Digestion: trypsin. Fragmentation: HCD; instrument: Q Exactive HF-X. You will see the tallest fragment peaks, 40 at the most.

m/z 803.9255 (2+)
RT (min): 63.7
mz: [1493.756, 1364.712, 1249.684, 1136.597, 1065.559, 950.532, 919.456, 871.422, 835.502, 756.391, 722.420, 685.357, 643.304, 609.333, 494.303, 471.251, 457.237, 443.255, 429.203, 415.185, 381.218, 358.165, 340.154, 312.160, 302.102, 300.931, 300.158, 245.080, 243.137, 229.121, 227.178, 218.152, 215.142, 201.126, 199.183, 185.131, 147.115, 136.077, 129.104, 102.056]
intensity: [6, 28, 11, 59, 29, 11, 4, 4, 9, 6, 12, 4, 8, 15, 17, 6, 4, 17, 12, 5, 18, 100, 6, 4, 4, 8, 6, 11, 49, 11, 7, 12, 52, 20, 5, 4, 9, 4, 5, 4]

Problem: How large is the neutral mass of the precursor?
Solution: Neutral mass = 2 × (m/z − 1.00728) = 1605.836 Da.

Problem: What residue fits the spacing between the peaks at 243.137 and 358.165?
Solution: The residue mass of aspartate (D) is 115.027, which matches the gap of 115.028.

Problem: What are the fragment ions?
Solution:
  358.17 b3
  1136.60 y10
  215.14 a2
  243.14 b2
  1065.56 y9
  1364.71 y12
  201.13 y2-NH3
  381.22 y3
  443.26 a4
  494.30 y4
  609.33 y5
  722.42 y6
  218.15 y2
  429.20 internal EDIA
  950.53 y8
  1249.68 y11
  245.08 internal ED
  229.12 internal DI
  835.50 y7
  147.12 y1
  227.18 internal LL
  300.16 internal DIA
  471.25 b4
  1493.76 y13
  340.15 b3-H2O
  129.10 y1-H2O
  199.18 internal LL-CO
  415.19 internal DIAD
  185.13 internal IA
  302.10 internal ADD
  102.06 imm. E
  136.08 imm. Y
  457.24 internal DDLL

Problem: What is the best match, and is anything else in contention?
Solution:
1) IEDIADDLLDLYAK - 99%

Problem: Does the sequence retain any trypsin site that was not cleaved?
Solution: No missed sites.